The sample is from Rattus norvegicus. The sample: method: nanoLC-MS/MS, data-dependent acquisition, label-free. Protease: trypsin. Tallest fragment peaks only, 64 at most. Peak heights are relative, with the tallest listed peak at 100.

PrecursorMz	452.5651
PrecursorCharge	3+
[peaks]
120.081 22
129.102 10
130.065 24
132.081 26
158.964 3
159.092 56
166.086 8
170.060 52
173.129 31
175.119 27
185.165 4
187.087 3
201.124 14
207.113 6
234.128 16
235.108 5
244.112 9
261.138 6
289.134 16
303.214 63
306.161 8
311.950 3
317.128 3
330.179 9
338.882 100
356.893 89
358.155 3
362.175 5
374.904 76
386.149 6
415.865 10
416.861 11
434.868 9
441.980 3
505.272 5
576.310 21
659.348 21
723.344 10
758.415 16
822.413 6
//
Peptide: WFSIVM(ox)ASDKR
Confidence: firm
Elemental formula: C61H94N16O17S
Precursor error: +2.3 ppm
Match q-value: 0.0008
Order not shown by the fragments: W1-I4, S8-D9
Fragment assignments:
- y1, 175.12
- y2, 303.21
- y4, 505.27
- y5, 576.31
- y6, 723.34
- y6(2+), 362.18
- y7, 822.41
- y6-CH4SO, 659.35
- y6-CH4SO(2+), 330.18
- y7-CH4SO, 758.42
- a2, 306.16
- immonium F, 120.08
- immonium W, 159.09